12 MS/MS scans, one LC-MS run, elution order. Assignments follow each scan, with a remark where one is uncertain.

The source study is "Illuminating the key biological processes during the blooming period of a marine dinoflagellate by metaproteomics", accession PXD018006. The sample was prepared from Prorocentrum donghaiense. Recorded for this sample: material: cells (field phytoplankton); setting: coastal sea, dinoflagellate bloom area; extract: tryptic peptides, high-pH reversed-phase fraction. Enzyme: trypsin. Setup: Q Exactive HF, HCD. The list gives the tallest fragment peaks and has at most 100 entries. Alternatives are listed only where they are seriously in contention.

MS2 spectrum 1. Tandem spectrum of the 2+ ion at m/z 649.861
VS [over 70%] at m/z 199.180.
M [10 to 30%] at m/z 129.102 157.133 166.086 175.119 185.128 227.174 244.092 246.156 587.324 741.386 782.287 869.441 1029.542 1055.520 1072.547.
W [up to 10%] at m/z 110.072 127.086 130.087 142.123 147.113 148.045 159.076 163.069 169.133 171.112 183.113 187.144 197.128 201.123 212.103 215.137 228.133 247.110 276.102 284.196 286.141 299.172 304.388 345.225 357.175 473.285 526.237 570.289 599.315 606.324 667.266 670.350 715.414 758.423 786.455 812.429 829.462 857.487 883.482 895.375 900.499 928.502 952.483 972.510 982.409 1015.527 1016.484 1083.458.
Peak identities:
171.112: internal-IG
175.119: y1
199.180: a2
227.174: b2
228.133: internal-QV
244.092: internal-GDA
246.156: y2
284.196: b3
286.141: internal-IGD
299.172: internal-QVA
345.225: y3
357.175: internal-IGDA
473.285: y4
587.324: y5
758.423: y6
812.429: y7-NH3
829.462: y7
900.499: y8
1015.527: y9
1055.520: y10-NH3
1072.547: y10
Candidate: LIGDAAK[Carbamyl]NQVAR
Certainty: highly likely, 90%

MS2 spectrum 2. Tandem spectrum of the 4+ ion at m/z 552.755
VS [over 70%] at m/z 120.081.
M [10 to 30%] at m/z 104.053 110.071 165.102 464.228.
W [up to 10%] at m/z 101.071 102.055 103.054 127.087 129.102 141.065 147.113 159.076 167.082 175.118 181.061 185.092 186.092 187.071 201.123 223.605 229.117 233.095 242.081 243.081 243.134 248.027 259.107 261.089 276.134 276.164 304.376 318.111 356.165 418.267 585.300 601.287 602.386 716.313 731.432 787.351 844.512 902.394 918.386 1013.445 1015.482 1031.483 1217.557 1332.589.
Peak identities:
101.071: imm. Q
104.053: imm. M
110.071: imm. H
120.081: imm. F
159.076: internal-DA-CO
175.118: y1
187.071: internal-DA
233.095: internal-MT
243.134: internal-LQ[Deamidated]
259.107: b2-NH3
276.134: b2
276.164: y2
318.111: internal-DAM
464.228: y4
601.287: y5
716.313: y6
787.351: y7
918.386: y8
1031.483: y9
Candidate: FQDAMADRLQ[Deamidated]LMADHGMTR
Certainty: about even, 60%
Runners-up: FQDAMADRLQLMADHGMTR with an M+1 precursor - less likely, 30%
The extra dalton could be deamidation or an isotope peak.

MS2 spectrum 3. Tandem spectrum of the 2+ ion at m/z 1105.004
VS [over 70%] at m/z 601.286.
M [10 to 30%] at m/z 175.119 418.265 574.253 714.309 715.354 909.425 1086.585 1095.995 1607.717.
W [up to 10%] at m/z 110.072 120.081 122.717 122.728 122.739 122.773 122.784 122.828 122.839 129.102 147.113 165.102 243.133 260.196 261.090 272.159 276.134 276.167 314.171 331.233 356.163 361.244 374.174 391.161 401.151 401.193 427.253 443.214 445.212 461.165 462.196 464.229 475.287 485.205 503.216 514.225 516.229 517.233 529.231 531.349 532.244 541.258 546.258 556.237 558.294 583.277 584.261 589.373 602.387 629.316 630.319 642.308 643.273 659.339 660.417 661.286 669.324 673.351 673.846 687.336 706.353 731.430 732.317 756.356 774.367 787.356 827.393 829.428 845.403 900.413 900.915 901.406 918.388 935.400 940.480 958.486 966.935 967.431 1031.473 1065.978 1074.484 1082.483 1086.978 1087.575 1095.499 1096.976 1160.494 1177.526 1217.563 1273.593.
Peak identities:
110.072: imm. H
120.081: imm. F
175.119: y1
243.133: internal-LQ[Deamidated]
276.134: b2
276.167: y2
374.174: internal-Q[Deamidated]LM
391.161: b3
445.212: internal-Q[Deamidated]LMA
462.196: b4
464.229: y4
516.229: b9-NH3^2
583.277: y5-H2O
584.261: y5-NH3
601.286: y5
706.353: y12-H2O^2
715.354: y12^2
787.356: y7
900.413: y16-H2O^2
900.915: y16-NH3^2
901.406: b16^2
909.425: y16^2
918.388: y8
935.400: b8
1031.473: y9
1095.499: parent-H2O^2
1095.995: parent-NH3^2
1160.494: b10-NH3
1177.526: b10
1273.593: y11
1607.717: b14
Candidate: FQDAMADRLQ[Deamidated]LMADHGMTR with an M+1 precursor
Certainty: highly likely, 90%

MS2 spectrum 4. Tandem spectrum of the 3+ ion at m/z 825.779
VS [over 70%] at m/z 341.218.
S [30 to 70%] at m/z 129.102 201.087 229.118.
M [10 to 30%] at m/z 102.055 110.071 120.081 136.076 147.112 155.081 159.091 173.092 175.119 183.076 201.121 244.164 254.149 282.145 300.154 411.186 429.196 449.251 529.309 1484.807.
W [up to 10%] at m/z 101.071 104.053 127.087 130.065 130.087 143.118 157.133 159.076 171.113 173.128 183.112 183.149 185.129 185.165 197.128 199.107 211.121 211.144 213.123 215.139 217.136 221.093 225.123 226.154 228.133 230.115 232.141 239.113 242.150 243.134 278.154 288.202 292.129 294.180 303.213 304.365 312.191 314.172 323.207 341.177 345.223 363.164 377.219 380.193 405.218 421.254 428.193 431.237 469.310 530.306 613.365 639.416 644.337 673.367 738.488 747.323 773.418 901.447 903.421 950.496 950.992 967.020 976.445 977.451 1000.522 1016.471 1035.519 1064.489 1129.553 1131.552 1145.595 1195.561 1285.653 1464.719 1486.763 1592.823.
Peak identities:
102.055: a1
110.071: imm. H
129.102: y1-H2O
130.087: y1-NH3
136.076: imm. Y
147.112: y1
171.113: y3^2
173.092: a2
183.076: b2-H2O
183.149: internal-LP-CO
197.128: internal-LT-H2O
201.087: b2
201.121: internal-VE-CO
211.144: internal-LP
215.139: internal-LT
225.123: internal-EL-H2O
226.154: y2-H2O
229.118: internal-VE
239.113: internal-TH
243.134: internal-EL
244.164: y2
282.145: b3-H2O
294.180: internal-PLT-H2O
300.154: b3
312.191: internal-PLT
323.207: y3-H2O
341.218: y3
411.186: b4-H2O
429.196: b4
449.251: internal-PLTH
469.310: y4
639.416: y6
738.488: y7
747.323: internal-PELYED
967.020: y17^2
1484.807: y13
Candidate: EAVELPLTHPELYEDVGIKPPK with an M+1 precursor
Certainty: almost certain, 99%

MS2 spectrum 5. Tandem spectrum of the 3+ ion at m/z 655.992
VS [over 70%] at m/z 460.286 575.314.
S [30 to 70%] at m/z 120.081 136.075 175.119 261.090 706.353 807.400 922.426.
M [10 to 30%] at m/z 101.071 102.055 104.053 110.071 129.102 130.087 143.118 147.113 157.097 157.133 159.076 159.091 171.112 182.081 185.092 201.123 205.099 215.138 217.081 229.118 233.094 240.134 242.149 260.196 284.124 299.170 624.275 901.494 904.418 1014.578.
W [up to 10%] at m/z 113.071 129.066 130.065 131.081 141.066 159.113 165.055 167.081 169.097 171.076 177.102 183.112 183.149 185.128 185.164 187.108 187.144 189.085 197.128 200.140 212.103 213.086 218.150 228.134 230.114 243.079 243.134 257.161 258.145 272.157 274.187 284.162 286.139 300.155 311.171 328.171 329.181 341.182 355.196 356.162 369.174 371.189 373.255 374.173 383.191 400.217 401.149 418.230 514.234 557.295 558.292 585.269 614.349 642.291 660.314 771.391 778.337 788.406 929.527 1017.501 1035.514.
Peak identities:
101.071: imm. Q
102.055: a1
104.053: imm. M
131.081: internal-TG-CO
141.066: internal-TG-H2O
143.118: internal-GI-CO
157.133: internal-AI-CO
159.076: internal-TG
159.113: internal-SV-CO
169.097: internal-SV-H2O
171.112: internal-GI
175.119: y1
183.112: internal-IS-H2O
185.128: internal-AI
187.108: internal-SV
189.085: internal-DT-CO
201.123: internal-IS
212.103: internal-QT-H2O
217.081: internal-DT
229.118: internal-ID
230.114: internal-QT
233.094: a2
240.134: internal-GIS-H2O
242.149: internal-IQ
243.079: b2-H2O
257.161: y2-NH3
258.145: internal-GIS
261.090: b2
272.157: internal-TGI
274.187: y2
300.155: internal-AID
329.181: internal-GISA
356.162: b3-H2O
373.255: y3
374.173: b3
400.217: internal-IQTG
460.286: y4
558.292: y5-NH3
575.314: y5
585.269: b5-H2O
642.291: b6-H2O
706.353: y6
807.400: y7
904.418: y8-H2O
922.426: y8
1017.501: y9-H2O
1035.514: y9
Candidate: EMIQTGISAIDTMN[Deamidated]SVVR
Certainty: almost certain, 99%

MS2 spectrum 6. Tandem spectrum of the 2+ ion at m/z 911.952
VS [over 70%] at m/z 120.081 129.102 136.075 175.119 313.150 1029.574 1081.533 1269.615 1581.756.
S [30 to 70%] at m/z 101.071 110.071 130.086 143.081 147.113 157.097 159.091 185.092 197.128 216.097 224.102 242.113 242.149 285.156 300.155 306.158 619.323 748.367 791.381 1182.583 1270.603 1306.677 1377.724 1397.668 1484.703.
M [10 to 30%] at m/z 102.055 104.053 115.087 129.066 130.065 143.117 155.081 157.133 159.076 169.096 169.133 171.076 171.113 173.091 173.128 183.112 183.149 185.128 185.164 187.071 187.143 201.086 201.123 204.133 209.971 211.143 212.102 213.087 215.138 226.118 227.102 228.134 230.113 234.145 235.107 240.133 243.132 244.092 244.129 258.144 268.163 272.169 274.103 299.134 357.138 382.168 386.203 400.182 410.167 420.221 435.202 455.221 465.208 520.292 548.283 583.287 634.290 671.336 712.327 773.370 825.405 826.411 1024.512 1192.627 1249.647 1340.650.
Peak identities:
102.055: imm. E
104.053: imm. M
115.087: a2
136.075: imm. Y
143.081: b2
175.119: y1
216.097: internal-SGA
224.102: internal-PSG-H2O
240.133: internal-TGV-H2O
242.113: internal-PSG
242.149: b3
258.144: internal-TGV
268.163: internal-AVP
306.158: y2
313.150: internal-PSGA
400.182: internal-PSGAS
435.202: y3
548.283: y4
619.323: y5
791.381: y15^2
1024.512: y8
1081.533: y9
1182.583: y10
1269.615: y11
1340.650: y12
1397.668: y13
1484.703: y14
1581.756: y15
Candidate: AAVPSGASTGVYE[Methyl]ALEMR
Certainty: less likely, 35%

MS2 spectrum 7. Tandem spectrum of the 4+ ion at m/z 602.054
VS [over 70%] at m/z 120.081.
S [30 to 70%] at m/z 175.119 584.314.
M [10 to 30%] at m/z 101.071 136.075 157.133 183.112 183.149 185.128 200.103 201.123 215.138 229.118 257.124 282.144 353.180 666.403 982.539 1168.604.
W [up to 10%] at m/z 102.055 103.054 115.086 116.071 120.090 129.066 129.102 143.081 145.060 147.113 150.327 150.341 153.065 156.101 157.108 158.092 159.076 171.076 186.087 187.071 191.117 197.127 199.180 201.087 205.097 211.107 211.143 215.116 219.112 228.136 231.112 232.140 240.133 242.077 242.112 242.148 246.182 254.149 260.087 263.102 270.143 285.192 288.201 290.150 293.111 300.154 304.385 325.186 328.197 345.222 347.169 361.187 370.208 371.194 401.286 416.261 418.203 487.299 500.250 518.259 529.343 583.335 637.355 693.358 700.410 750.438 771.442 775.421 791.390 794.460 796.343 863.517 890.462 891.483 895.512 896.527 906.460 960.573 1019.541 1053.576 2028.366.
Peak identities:
101.071: imm. Q
102.055: a1
115.086: internal-AA-CO
120.081: imm. F
143.081: internal-AA
145.060: internal-GS
157.108: y1-H2O
158.092: y1-NH3
159.076: internal-AS
175.119: y1
187.071: internal-DA
191.117: internal-AF-CO
200.103: internal-AQ
201.123: a2
205.097: internal-FG
211.107: b2-H2O
219.112: internal-AF
229.118: b2
242.077: internal-GSD-H2O
242.148: internal-QL
260.087: internal-GSD
282.144: b3-H2O
288.201: y2
290.150: internal-AAF
300.154: b3
347.169: internal-FAQ
353.180: b4-H2O
361.187: internal-AAFA
371.194: b4
401.286: y3
500.250: b5-H2O
518.259: b5
529.343: y4
666.403: y5
794.460: y6
895.512: y7
982.539: y8
1053.576: y9
1168.604: y10
Candidate: EVAAFAQFGSDLDASTQHQLLR with an M+1 precursor
Certainty: almost certain, 98%

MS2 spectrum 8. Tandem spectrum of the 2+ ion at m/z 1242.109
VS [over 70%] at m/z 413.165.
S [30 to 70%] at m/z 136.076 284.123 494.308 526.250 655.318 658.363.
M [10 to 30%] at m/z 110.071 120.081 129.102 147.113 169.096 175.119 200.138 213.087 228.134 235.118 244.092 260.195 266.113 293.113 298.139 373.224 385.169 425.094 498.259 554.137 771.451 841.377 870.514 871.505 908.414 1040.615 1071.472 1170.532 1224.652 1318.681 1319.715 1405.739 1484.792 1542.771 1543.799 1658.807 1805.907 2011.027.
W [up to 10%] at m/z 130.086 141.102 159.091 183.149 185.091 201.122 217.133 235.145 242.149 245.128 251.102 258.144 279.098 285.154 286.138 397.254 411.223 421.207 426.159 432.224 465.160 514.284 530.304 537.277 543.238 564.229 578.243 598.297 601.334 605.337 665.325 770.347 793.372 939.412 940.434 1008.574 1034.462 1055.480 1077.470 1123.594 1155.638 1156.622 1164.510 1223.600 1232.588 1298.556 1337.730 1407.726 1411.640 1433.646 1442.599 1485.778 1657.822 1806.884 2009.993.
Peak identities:
110.071: imm. H
120.081: imm. F
136.076: imm. Y
175.119: y1
242.149: internal-IGA
258.144: a3
286.138: b3
465.160: internal-GDYE
530.304: y6
578.243: b5
601.334: y7
658.363: y8
771.451: y9
870.514: y10
939.412: b8
1040.615: y12
1155.638: y13
1232.588: parent-NH3^2
1405.739: y15
1657.822: y17
Candidate: IGDYEVFDHSYDAVVIGAGGAGLR with an M+2 precursor
Certainty: almost certain, 99%

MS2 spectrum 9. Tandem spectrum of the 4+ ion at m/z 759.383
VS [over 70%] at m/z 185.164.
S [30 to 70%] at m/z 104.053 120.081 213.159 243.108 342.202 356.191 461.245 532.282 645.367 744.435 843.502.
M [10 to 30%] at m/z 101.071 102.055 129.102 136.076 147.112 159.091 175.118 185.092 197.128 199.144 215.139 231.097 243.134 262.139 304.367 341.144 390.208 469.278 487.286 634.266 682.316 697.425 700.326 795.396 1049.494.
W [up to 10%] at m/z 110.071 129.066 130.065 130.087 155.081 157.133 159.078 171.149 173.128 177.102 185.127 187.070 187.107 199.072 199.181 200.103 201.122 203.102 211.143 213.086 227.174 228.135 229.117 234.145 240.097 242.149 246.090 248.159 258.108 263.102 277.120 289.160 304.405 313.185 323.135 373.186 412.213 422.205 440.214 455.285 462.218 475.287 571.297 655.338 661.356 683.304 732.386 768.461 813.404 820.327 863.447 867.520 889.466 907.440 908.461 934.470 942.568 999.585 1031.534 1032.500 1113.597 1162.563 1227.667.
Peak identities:
101.071: imm. Q
102.055: a1
104.053: imm. M
120.081: imm. F
175.118: y1
240.097: b2-H2O
258.108: b2
289.160: y2
341.144: b3-H2O
356.191: internal-NQL
373.186: y3-NH3
390.208: y3
440.214: b4-H2O
461.245: y4
469.278: internal-NQLL
532.282: y5
645.367: y6
682.316: b6-H2O
683.304: b6-NH3
700.326: b6
744.435: y7
795.396: b7-H2O
813.404: b7
843.502: y8
942.568: y9
999.585: y10
1227.667: y12
Candidate: EQTVNQLLTEMDGFEANNGVVVLAATNR with an M+1 precursor
Certainty: highly likely, 90%
Runners-up: EQTVNQLLTEMDGFEANN[Deamidated]GVVVLAATNR - less likely, 5%
The extra dalton could be deamidation or an isotope peak.

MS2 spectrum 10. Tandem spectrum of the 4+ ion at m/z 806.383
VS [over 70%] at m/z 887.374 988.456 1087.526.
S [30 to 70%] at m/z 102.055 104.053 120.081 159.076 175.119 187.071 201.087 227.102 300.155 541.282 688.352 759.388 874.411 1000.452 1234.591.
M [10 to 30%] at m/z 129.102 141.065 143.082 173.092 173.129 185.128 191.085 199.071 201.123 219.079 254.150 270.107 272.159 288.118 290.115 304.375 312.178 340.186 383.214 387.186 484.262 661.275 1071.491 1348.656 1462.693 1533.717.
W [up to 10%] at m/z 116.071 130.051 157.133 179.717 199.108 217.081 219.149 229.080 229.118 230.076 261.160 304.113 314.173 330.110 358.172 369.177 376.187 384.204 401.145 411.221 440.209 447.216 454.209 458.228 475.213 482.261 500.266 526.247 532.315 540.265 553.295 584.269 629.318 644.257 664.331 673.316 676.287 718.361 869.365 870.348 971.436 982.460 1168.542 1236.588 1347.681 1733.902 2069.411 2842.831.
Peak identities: -
Candidate: unknown

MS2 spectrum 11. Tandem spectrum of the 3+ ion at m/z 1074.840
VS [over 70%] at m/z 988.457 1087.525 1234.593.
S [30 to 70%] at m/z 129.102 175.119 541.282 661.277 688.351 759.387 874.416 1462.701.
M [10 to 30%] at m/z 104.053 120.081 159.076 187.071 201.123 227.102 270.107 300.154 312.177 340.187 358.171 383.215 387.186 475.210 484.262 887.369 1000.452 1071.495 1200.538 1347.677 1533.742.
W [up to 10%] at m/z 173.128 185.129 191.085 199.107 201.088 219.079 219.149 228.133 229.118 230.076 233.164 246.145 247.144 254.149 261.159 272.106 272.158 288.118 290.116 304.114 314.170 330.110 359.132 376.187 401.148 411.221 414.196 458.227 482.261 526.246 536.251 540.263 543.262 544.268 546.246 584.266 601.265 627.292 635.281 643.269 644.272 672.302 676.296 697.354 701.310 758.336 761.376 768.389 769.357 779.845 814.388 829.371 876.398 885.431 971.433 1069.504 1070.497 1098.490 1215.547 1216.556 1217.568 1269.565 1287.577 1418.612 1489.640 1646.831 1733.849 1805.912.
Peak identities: -
Candidate: unassigned

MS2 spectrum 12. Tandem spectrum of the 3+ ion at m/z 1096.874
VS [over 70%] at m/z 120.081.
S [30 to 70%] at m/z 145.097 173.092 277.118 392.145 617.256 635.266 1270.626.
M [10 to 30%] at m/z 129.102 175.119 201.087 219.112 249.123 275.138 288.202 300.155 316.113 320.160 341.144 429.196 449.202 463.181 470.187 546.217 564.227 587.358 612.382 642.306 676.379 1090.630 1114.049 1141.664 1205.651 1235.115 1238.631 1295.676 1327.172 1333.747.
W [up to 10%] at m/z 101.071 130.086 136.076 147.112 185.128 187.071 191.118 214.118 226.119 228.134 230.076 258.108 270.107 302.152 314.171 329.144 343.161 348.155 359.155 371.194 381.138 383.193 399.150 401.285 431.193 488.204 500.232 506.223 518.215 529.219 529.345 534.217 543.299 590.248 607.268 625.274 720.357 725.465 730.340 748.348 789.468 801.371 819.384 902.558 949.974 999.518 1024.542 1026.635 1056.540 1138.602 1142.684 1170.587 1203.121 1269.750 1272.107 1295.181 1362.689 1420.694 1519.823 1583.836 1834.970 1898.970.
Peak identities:
101.071: imm. Q
120.081: imm. F
136.076: imm. Y
145.097: a2
173.092: b2
175.119: y1
185.128: internal-AI
187.071: internal-DA
191.118: internal-AF-CO
201.087: internal-AE
214.118: internal-NV
219.112: internal-AF
230.076: internal-DN
249.123: internal-FE-CO
277.118: internal-FE
288.202: y2
300.155: internal-DAI
302.152: b3-H2O
314.171: internal-IAE
316.113: internal-EDA
320.160: b3
329.144: internal-DNV
343.161: internal-LDN
348.155: internal-AFE
371.194: internal-DAIA
392.145: internal-FED
401.285: y3
429.196: internal-EDAI
431.193: b4-H2O
449.202: b4
463.181: internal-AFED
529.345: y4
546.217: b5-H2O
564.227: b5
607.268: a6
612.382: y5-CH4SO
617.256: b6-H2O
635.266: b6
676.379: y5
720.357: a7
725.465: y6-CH4SO
730.340: b7-H2O
748.348: b7
789.468: y6
801.371: b8-H2O
819.384: b8
902.558: y7
949.974: y16^2
999.518: y17^2
1024.542: y18-CH4SO^2
1026.635: y9-CH4SO
1056.540: y18^2
1090.630: y9
1114.049: y19^2
1170.587: y20^2
1205.651: y10
1235.115: y21^2
1238.631: y22-CH4SO^2
1269.750: y11-CH4SO
1270.626: y22^2
1327.172: y23^2
1333.747: y11
1362.689: y24^2
1583.836: y13
1898.970: y16
Candidate: TAFEDAIAELDNVAEDSYKDSTLIM[Oxidation]QLLR with an M+1 precursor
Certainty: almost certain, 99%